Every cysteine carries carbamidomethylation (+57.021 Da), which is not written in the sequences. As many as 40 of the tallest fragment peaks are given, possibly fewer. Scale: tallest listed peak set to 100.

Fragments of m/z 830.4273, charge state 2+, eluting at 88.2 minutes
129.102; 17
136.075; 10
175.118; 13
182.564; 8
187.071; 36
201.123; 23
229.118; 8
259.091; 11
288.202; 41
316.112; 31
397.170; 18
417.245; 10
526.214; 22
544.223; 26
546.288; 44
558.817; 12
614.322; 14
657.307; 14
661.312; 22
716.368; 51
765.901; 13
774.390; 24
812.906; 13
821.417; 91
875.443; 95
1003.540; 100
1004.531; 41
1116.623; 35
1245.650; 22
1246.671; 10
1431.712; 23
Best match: EVGEEIKTLDEELR (almost certain, 99%)
Elemental formula: C70H118N18O28
Theoretical neutral mass: 1658.8363 Da
Precursor mass error: +2.3 ppm
Protein match: Serine--tRNA ligase (serS, A0ABM5M3A6)
Residues: 78-91
Measured neutral mass: 1658.840 Da
Stretches of unproven order: G3-E5
Labelled peaks: 175.118 = y1, 288.202 = y2, 417.245 = y3, 546.288 = y4, 661.312 = y5, 774.390 = y6, 875.443 = y7, 1003.540 = y8, 1116.623 = y9, 558.817 = y9^2+, 716.368 = y12^2+, 765.901 = y13^2+, 229.118 = b2, 544.223 = b5, 657.307 = b6, 397.170 = b4-18, 526.214 = b5-18, 201.123 = a2, 821.417 = prec-18^2+, 187.071 = internal-GE, 259.091 = internal-EE, 316.112 = internal-GEE

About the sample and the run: Organism(s): Bacillus atrophaeus ATCC 9372. Conditions of this sample: strain: ATCC 9372; material: spores; extract: SDS-PAGE single band, trypsin digest. The protease here was trypsin. The instrument used was Q Exactive HF.